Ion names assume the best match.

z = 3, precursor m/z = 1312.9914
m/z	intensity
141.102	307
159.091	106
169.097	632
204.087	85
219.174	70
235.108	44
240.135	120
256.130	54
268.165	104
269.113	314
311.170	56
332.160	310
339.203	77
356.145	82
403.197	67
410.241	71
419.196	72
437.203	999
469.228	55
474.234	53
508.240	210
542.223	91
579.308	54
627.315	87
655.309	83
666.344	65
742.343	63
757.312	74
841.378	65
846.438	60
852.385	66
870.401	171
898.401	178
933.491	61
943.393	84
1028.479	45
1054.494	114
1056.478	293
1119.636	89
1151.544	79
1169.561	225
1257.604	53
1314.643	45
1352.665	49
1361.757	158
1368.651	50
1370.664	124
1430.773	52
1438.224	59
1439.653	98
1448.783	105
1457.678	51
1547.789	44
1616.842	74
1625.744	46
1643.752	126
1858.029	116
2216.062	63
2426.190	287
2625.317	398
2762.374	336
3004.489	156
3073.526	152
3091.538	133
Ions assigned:
y2 269.11
y4 437.20
y5 508.24
y9 846.44
b4 469.23
b5 655.31
b6 742.34
b7 870.40
b8 1056.48
b9 1169.56
b13 1457.68
b14 1643.75
b19 2216.06
b21 2426.19
b25 2762.37
b26^2 1438.22
b27 3004.49
b28 3091.54
y4-H2O 419.20
b7-H2O 852.39
b9-H2O 1151.54
b13-H2O 1439.65
b14-H2O 1625.74
b28-H2O 3073.53
a5 627.32
a8 1028.48
internal-PA-CO 141.10
internal-PA 169.10
internal-AY 235.11
internal-PAA 240.14
internal-SPA 256.13
internal-PAV 268.17
internal-AAPA 311.17
internal-PAY 332.16
internal-PAVA 339.20
internal-PEE 356.15
internal-APAY 403.20
internal-PAVAA 410.24
internal-PEEW 542.22
internal-PEEWSQ 757.31
immonium W 159.09
Candidate sequences:
  LPEEWSQWLGGSSWPGYVRPLPPAAIESPAVAAPAYS (confidence 0.99)
Calculated monoisotopic mass: 3935.9523 Da
Source protein: Heat shock protein beta-1 (HSPB1, P04792)
Residues: 38-74
Species: Homo sapiens
Termini: one end was not made by the enzyme
Residues whose order the peaks leave open: L1-E4, G10-S13, P15-R19, P20-L21, P22-A25, P29-A32, P34-A35, Y36-S37

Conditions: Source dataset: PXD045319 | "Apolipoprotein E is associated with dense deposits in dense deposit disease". The sample comes from Homo sapiens. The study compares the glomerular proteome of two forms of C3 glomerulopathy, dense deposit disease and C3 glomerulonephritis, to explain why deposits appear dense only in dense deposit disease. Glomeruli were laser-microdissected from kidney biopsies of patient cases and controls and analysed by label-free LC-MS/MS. The sample: material: laser-microdissected glomeruli (FFPE kidney biopsy); clinical group: dense deposit disease. Proteins were proteolysed with trypsin.